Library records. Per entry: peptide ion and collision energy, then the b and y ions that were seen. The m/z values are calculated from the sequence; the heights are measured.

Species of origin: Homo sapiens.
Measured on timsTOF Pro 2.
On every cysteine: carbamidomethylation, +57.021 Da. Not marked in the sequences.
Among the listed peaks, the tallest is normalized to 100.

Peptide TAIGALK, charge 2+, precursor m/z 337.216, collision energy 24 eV
260.1969	52	y2
331.2340	100	y3
388.2554	44	y4
501.3395	43	y5
572.3766	84	y6

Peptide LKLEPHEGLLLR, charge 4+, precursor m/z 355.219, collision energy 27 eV
288.2030	100	y2
355.2704	30	b3
359.7159	62	b6++
401.2871	32	y3
419.2507	59	y7++
452.7480	51	b8++
484.3130	9	b4
571.3926	32	y5
700.4352	12	y6
718.4246	40	b6
837.4941	39	y7
904.4887	22	b8

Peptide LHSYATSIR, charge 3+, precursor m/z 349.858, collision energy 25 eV
251.1503	59	b2
288.2030	100	y2
338.1823	57	b3
375.2350	43	y3
437.2269	63	b8++
476.2827	51	y4
501.2456	63	b4
710.3832	61	y6
873.4465	6	b8

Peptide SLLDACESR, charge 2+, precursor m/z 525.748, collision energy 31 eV
262.1510	24	y2
391.1936	31	y3
429.2344	28	b4
551.2242	42	y4
622.2614	85	y5
737.2883	100	y6
850.3723	77	y7
963.4564	28	y8